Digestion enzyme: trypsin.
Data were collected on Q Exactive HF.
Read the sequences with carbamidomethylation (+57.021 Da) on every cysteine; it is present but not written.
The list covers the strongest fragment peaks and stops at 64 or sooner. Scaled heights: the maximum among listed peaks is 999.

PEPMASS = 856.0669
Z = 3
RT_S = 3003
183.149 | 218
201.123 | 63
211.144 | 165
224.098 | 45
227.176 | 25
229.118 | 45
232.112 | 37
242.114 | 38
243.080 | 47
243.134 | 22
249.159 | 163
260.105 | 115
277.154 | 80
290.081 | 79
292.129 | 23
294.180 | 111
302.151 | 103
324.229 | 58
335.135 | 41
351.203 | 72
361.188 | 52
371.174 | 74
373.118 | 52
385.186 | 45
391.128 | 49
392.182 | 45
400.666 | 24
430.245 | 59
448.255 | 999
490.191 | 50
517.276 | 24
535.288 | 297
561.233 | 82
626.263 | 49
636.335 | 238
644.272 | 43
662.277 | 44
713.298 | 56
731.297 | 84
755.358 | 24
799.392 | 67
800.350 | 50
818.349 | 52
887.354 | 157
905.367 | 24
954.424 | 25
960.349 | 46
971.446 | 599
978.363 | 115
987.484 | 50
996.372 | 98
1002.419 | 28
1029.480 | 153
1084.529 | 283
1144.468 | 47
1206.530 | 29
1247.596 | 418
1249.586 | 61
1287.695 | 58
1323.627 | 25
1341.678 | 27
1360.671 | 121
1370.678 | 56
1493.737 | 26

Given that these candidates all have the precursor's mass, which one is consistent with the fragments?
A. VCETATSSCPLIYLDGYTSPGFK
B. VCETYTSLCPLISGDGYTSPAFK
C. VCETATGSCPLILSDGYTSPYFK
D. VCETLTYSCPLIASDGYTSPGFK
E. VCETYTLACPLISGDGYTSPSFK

Answer A: VCETATSSCPLIYLDGYTSPGFK.

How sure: 99%
Annotated peaks: 448.26 [y4] | 971.45 [y9] | 1247.60 [y11] | 535.29 [y5] | 1084.53 [y10] | 636.34 [y6] | 183.15 [internal PL-CO] | 211.14 [internal PL] | 1360.67 [y12] | 978.36 [b9-H2O] | 260.11 [b2] | 294.18 [y2] | 302.15 [internal PGF] | 996.37 [b9] | 731.30 [b7-H2O] | 561.23 [b5] | 277.15 [y2-NH3] | 290.08 [internal CE] | 371.17 [internal CPL] | 351.20 [y3] | 799.39 [y7] | 201.12 [internal LD-CO] | 430.25 [y4-H2O] | 324.23 [internal PLI] | 373.12 [internal CET-H2O] | 490.19 [b4] | 391.13 [internal CET] | 392.18 [internal YLD] | 229.12 [internal LD] | 662.28 [b6] | 644.27 [b6-H2O] | 242.11 [internal SPG] | 232.11 [a2] | 1206.53 [b11] | 954.42 [y9-NH3] | 227.18 [internal LI] | 517.28 [y5-H2O]